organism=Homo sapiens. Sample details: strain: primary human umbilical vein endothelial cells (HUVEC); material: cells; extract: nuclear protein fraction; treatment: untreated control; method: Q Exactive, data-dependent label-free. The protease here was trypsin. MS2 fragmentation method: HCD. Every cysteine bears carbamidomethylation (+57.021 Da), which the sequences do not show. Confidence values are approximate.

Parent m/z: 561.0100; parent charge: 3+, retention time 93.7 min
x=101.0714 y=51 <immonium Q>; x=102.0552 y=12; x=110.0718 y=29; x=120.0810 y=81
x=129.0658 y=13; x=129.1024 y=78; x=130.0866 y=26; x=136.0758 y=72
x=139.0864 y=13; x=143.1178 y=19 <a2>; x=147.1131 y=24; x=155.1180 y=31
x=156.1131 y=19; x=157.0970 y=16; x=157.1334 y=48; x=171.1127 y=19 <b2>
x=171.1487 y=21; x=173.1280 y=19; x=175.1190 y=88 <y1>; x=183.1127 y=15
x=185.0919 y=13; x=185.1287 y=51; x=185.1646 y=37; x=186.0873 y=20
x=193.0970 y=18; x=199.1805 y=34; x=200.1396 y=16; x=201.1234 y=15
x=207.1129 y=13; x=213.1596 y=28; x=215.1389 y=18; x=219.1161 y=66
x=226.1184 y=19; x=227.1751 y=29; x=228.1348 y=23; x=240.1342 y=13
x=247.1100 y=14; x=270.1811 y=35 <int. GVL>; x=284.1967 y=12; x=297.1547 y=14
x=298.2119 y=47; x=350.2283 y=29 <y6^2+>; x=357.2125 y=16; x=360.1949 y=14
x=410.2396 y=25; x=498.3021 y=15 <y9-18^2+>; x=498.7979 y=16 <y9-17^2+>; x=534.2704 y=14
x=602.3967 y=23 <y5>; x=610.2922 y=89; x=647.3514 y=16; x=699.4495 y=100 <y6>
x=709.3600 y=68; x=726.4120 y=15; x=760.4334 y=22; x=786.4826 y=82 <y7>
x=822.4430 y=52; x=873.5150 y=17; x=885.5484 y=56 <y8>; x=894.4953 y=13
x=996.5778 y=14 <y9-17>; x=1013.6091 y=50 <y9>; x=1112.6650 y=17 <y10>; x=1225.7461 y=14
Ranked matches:
  LGQGVLVQVSPSLVKR at M+1 | 0.90
Modifications: none
Calculated monoisotopic mass: 1679.0094 Da
Share of listed intensity explained: 31%
Cleavages seen: 8 of 15
Residues whose order the peaks leave open: L1-G2, Q3-L6, S12-K15